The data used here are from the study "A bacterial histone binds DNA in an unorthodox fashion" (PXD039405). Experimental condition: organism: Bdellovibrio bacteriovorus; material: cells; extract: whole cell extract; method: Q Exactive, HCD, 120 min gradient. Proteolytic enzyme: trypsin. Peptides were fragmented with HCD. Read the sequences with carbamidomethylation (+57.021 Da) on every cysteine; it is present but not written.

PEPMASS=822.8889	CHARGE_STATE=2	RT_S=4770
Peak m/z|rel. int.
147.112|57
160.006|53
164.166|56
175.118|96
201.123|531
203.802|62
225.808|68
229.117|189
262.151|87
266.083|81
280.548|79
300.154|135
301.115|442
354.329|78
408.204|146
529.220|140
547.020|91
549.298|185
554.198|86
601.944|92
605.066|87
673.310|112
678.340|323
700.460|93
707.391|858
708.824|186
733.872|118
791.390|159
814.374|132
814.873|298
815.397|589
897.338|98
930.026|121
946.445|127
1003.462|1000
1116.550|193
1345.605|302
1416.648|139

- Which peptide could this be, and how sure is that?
  DIANDIGMHESTVSR (prob. 99%)

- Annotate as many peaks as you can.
  175.12 y1; 201.12 a2; 229.12 b2; 262.15 y2; 300.15 b3; 301.12 internal AND; 408.20 y7++; 529.22 b5; 549.30 y5; 673.31 y12++; 678.34 y6; 708.82 y13++; 814.37 precursor-NH3++; 815.40 y7; 946.45 y8; 1003.46 y9; 1116.55 y10; 1345.61 y12; 1416.65 y13

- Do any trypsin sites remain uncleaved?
  Missed cleavages: none.

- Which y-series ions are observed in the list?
  y1, y2, y5, y6, y7, y8, y9, y10, y12 and y13.